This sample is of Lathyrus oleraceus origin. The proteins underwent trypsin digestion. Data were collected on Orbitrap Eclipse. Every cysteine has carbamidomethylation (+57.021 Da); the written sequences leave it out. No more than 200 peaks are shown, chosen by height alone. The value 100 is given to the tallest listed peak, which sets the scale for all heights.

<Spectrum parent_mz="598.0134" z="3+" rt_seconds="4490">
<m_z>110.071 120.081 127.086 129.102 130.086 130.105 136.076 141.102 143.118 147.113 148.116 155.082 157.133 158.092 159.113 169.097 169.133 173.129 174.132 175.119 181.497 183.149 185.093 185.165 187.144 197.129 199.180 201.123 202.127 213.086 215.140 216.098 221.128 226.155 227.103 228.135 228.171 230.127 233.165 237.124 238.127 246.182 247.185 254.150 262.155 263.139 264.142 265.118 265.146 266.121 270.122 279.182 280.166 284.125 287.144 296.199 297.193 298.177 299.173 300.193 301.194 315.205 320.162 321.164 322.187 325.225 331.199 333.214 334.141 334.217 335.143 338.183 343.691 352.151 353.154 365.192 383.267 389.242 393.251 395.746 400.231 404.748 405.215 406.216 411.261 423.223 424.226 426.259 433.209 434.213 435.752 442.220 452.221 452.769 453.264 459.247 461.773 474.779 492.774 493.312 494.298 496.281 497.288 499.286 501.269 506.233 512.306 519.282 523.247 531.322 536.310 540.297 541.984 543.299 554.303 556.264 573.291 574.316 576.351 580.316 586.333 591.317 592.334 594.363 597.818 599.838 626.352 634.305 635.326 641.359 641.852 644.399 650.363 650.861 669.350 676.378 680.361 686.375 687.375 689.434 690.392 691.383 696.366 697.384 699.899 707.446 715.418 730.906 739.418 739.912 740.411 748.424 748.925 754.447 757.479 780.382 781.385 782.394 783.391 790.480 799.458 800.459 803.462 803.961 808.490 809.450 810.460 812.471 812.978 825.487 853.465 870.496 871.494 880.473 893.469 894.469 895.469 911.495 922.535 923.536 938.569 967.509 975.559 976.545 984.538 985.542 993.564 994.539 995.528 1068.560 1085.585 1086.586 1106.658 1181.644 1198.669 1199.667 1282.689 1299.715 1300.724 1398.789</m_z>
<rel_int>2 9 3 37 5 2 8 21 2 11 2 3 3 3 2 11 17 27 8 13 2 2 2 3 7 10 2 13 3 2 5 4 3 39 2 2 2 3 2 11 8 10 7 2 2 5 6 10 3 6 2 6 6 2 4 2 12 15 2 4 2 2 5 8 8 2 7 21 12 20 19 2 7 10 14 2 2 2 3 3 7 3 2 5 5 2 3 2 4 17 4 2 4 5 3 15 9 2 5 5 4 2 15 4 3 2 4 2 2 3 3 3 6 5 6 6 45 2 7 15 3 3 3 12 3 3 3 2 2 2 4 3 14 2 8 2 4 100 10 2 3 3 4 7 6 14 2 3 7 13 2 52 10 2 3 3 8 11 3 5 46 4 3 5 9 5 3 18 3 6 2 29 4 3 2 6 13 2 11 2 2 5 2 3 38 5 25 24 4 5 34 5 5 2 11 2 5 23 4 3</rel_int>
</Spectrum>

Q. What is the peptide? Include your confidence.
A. APKPVTLTNAILNHFR 0.99

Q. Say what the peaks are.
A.
- 175.119: y_1
- 322.187: y_2
- 459.247: y_3
- 230.127: y_3(2+)
- 573.291: y_4
- 686.375: y_5
- 343.691: y_5(2+)
- 799.458: y_6
- 400.231: y_6(2+)
- 870.496: y_7
- 435.752: y_7(2+)
- 984.538: y_8
- 492.774: y_8(2+)
- 1085.585: y_9
- 543.299: y_9(2+)
- 1198.669: y_10
- 599.838: y_10(2+)
- 1299.715: y_11
- 650.363: y_11(2+)
- 1398.789: y_12
- 699.899: y_12(2+)
- 748.424: y_13(2+)
- 499.286: y_13(3+)
- 812.471: y_14(2+)
- 541.984: y_14(3+)
- 169.097: b_2
- 297.193: b_3
- 493.312: b_5
- 594.363: b_6
- 707.446: b_7
- 808.490: b_8
- 404.748: b_8(2+)
- 922.535: b_9
- 461.773: b_9(2+)
- 993.564: b_10
- 497.288: b_10(2+)
- 1106.658: b_11
- 158.092: y_1-17
- 442.220: y_3-17
- 556.264: y_4-17
- 669.350: y_5-17
- 853.465: y_7-17
- 967.509: y_8-17
- 1068.560: y_9-17
- 1181.644: y_10-17
- 1282.689: y_11-17
- 641.359: y_11-18(2+)
- 641.852: y_11-17(2+)
- 691.383: y_12-17(2+)
- 739.418: y_13-18(2+)
- 739.912: y_13-17(2+)
- 803.462: y_14-18(2+)
- 803.961: y_14-17(2+)
- 279.182: b_3-18
- 280.166: b_3-17
- 576.351: b_6-18
- 689.434: b_7-18
- 790.480: b_8-18
- 395.746: b_8-18(2+)
- 452.769: b_9-18(2+)
- 453.264: b_9-17(2+)
- 975.559: b_10-18
- 976.545: b_10-17
- 141.102: a_2
- 592.334: p-17(3+)
- 169.133: internal-PV-28
- 173.129: internal-VT-28
- 187.144: internal-TL-28
- 197.129: internal-PV
- 201.123: internal-VT
- 215.140: internal-TL
- 216.098: internal-TN
- 226.155: internal-PK
- 228.135: internal-LN
- 298.177: internal-PVT
- 299.173: internal-NAI
- 325.225: internal-KPV
- 365.192: internal-LNH
- 411.261: internal-PVTL
- 512.306: internal-PVTLT
- 626.352: internal-PVTLTN
- 110.071: imm. H
- 120.081: imm. F
- 174.132: internal-VT-28 iso1
- 202.127: internal-VT iso1
- 650.861: y_11(2+) iso1
- 687.375: y_5 iso1
- 740.411: y_13-17(2+) iso1
- 748.925: y_13(2+) iso1
- 800.459: y_6 iso1
- 812.978: y_14(2+) iso1
- 871.494: y_7 iso1
- 923.536: b_9 iso1
- 985.542: y_8 iso1
- 1086.586: y_9 iso1
- 1199.667: y_10 iso1
- 1300.724: y_11 iso1